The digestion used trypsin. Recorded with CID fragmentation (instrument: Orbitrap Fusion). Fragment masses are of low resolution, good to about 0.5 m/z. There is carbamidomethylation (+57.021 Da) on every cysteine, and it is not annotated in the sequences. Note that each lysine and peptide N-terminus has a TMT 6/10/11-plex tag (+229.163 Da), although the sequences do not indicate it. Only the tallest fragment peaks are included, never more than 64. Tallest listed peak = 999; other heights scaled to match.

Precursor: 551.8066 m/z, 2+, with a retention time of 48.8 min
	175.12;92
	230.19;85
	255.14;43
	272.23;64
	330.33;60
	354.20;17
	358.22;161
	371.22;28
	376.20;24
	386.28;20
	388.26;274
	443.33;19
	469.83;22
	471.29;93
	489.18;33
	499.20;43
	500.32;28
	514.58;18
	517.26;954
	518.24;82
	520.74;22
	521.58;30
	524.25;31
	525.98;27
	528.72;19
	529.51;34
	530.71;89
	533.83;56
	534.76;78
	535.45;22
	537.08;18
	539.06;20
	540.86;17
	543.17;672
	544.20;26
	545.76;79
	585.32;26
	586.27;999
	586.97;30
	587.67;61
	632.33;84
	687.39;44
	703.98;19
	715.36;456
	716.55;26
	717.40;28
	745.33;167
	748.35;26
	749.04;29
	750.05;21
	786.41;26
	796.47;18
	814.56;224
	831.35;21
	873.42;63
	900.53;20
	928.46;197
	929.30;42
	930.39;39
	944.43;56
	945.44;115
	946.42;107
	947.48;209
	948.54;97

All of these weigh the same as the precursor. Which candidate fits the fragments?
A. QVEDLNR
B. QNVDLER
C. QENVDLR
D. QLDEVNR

D. Tally of matched b and y ions: 7 for A, 4 for B, 4 for C and 11 for D.

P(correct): 0.99
Matched peaks: 586.27 b3+ | 517.26 y4+ | 543.17 precursor-H2O++ | 715.36 b4+ | 388.26 y3+ | 814.56 b5+ | 928.46 b6+ | 745.33 y6+ | 358.22 b1+ | 471.29 b2+ | 175.12 y1+ | 632.33 y5+ | 518.24 y4+ iso1 | 330.33 a1+ | 687.39 a4+ | 499.20 y4-H2O+ | 929.30 b6+ iso1 | 371.22 y3-NH3+ | 716.55 b4+ iso1 | 786.41 a5+ | 443.33 a2+ | 796.47 b5-H2O+